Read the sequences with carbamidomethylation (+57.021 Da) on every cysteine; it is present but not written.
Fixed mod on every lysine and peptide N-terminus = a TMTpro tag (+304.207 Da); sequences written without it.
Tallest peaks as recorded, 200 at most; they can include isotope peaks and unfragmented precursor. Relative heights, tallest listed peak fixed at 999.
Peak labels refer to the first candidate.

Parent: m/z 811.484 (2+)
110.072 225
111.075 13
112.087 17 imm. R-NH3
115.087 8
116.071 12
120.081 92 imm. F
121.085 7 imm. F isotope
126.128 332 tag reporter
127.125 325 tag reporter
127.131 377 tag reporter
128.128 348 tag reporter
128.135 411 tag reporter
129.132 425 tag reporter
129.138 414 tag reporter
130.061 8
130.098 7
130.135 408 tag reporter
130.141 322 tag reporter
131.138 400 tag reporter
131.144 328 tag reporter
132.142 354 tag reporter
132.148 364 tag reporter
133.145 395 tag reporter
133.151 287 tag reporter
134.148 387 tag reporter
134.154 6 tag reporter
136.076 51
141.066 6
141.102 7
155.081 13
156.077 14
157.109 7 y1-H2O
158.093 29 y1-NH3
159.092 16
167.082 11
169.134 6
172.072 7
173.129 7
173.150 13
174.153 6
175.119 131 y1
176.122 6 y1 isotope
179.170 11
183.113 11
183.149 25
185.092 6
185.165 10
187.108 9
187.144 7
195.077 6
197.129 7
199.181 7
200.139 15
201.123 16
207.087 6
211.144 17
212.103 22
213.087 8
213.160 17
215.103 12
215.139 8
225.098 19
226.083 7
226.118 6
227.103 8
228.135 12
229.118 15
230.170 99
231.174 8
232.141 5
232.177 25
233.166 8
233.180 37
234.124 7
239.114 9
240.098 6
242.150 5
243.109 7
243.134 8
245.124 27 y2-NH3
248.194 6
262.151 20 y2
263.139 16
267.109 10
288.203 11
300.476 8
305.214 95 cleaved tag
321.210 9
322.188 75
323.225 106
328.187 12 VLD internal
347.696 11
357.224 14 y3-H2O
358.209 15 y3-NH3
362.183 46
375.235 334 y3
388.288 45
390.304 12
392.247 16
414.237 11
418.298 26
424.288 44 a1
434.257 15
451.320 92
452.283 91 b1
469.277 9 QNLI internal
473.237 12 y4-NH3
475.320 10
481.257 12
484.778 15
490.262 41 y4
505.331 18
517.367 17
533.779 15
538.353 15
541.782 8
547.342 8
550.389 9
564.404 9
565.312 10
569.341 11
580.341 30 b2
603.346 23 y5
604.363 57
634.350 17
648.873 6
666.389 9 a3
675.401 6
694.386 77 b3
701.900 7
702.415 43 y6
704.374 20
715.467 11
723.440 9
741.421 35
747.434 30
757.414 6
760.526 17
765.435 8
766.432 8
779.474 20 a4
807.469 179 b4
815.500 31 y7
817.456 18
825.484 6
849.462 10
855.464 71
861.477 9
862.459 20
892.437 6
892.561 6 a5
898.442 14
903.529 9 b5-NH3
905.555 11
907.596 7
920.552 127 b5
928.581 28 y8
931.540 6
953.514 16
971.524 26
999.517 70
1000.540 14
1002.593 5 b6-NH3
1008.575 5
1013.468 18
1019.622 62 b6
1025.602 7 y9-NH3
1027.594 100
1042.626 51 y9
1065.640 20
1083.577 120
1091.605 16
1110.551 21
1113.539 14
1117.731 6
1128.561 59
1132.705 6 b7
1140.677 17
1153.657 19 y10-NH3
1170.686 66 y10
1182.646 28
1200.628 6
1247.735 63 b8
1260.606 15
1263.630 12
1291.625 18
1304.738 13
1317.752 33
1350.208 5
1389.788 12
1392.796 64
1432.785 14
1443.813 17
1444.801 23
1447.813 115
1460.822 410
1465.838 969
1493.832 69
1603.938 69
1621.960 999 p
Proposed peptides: {"FQNLIVLDLSR": "99%"}
Mods: only the fixed ones; Monoisotopic mass: 1620.9524 Da; Share of listed intensity explained: 66%; Backbone bonds with an ion: 10 of 10; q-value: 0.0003; Source protein: Leucine-rich repeat-containing protein 39 (LRRC39, A0A9F5MP98); Measured neutral mass: 1620.953 Da

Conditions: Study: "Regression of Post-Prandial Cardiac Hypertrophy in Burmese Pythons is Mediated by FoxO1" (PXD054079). Species of origin: Python bivittatus. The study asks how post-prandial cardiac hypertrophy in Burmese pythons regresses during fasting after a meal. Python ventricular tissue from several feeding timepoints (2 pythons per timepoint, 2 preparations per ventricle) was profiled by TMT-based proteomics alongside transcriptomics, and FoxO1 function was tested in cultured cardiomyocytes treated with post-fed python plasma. Sample details: material: heart ventricle tissue; mixed: pooled feeding timepoints (TMT multiplex). Peptides were produced with trypsin as the protease. The instrument used was Q Exactive HF-X. Processing: isotope clusters collapsed and converted to charge 1; other peaks left as measured.